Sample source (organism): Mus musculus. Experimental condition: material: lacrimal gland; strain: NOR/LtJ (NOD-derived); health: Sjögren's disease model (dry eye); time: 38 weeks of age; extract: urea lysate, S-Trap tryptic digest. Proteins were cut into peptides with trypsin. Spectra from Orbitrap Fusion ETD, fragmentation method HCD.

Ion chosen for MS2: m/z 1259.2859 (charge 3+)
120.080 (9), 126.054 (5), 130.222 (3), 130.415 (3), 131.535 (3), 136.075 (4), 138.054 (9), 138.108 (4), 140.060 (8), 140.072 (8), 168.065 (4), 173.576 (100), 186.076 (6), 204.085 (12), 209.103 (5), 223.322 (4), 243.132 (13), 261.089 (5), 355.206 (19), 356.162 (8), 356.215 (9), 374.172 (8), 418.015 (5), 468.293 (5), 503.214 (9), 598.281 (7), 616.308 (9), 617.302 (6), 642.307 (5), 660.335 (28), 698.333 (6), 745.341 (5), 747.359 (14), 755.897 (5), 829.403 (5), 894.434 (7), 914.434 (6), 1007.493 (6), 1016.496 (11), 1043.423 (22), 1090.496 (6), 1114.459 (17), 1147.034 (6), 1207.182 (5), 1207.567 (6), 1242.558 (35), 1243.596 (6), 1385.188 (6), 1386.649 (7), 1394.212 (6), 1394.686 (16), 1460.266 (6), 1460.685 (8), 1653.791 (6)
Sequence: EMLELLEMPASELLQDHQYLWAQLFSPGVEMK (confidence 0.90)
Modified residues: none; Molecular formula: C171H263N39O51S3; Calculated monoisotopic mass: 3774.8347 Da; Intensity explained: 21%; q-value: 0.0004; Observed mass: 3774.836 Da
Fragment annotation:
mz,ion
120.080,Imm-F
136.075,Imm-Y
261.089,b2
356.162,b3-18
356.215,int(LEL)
374.172,b3
503.214,b4
598.281,b5-18
660.335,y6
747.359,y7
894.434,y8
1385.188,y24-18^2+